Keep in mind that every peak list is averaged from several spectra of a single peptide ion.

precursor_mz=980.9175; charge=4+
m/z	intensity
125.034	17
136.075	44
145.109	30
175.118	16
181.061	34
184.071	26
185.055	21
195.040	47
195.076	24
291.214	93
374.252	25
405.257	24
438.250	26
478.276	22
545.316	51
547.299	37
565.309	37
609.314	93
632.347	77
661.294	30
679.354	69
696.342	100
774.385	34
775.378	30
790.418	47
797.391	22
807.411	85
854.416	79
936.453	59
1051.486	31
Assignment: [+144.1021]-LYGSNQEDETSTNNNM[+15.9949]NNNYVNNEM[+15.9949]GTSGNM[+15.9949]K[+144.1021]
How sure: 90%
Mods: an iTRAQ 4-plex tag on the N-terminus, oxidation on M16, oxidation on M25, oxidation on M31 and an iTRAQ 4-plex tag on K32
Chemical formula: C149[13C]6H242N46[15N]2O65S3
Cleavages seen: 12 of 31
Order not shown by the fragments: L1-G3, E9-M25, G29-N30
Explained peaks:
125.034	17	?
136.075	44	imm. Y
145.109	30	intact tag
175.118	16	?
181.061	34	?
184.071	26	?
185.055	21	?
195.040	47	?
195.076	24	?
291.214	93	y1
374.252	25	y2-CH4SO
405.257	24	?
438.250	26	y2
478.276	22	b3
545.316	51	y4-CH4SO
547.299	37	b4-H2O
565.309	37	b4
609.314	93	y4
632.347	77	y5-CH4SO
661.294	30	?
679.354	69	b5
696.342	100	y5
774.385	34	?
775.378	30	?
790.418	47	y7-CH4SO
797.391	22	y6
807.411	85	b6
854.416	79	y7
936.453	59	b7
1051.486	31	b8

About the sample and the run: The biological source of the sample is Plasmodium falciparum. Fragmentation type: HCD.